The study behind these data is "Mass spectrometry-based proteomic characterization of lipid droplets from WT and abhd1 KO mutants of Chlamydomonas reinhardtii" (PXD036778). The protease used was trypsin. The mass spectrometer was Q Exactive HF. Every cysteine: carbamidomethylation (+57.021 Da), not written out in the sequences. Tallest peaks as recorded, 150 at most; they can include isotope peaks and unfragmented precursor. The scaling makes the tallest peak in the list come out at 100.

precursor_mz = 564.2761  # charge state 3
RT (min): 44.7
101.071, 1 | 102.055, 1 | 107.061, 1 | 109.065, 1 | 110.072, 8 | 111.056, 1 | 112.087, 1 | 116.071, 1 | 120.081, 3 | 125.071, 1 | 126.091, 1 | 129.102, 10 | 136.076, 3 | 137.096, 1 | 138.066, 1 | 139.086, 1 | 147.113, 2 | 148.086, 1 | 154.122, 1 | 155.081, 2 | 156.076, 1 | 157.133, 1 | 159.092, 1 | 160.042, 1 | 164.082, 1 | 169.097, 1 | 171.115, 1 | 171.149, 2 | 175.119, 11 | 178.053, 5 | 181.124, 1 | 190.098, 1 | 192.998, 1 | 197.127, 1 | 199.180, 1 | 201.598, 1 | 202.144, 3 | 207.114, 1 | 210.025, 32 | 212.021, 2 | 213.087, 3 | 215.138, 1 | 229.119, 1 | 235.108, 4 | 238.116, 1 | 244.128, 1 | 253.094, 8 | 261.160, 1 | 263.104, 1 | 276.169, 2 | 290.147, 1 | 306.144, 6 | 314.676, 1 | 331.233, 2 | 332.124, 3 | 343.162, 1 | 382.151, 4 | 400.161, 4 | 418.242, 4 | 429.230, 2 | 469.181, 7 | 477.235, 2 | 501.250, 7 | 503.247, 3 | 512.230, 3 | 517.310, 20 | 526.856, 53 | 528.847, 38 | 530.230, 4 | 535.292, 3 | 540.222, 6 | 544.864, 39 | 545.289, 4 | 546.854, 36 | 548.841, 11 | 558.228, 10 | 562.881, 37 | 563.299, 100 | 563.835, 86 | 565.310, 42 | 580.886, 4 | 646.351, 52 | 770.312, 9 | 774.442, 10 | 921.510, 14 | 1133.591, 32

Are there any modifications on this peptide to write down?
No, there is none to report.

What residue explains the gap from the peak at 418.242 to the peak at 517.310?
The gap amounts to 99.068; the matching residue is valine (V) at residue mass 99.068.

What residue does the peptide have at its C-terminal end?
The residue is arginine (R).

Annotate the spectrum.
102.055 immonium E, 110.072 immonium H, 112.087 immonium R-NH3, 120.081 immonium F, 175.119 y1, 253.094 b2, 290.147 y2, 306.144 int FSA, 314.676 y5-H2O²⁺, 382.151 b3-H2O, 400.161 b3, 418.242 y3, 469.181 b4-H2O, 517.310 y4, 540.222 b5-H2O, 558.228 b5, 646.351 y5, 770.312 b7, 774.442 y6, 921.510 y7, 1133.591 y9

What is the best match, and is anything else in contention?
HDFSAPDFKEVKDR, confident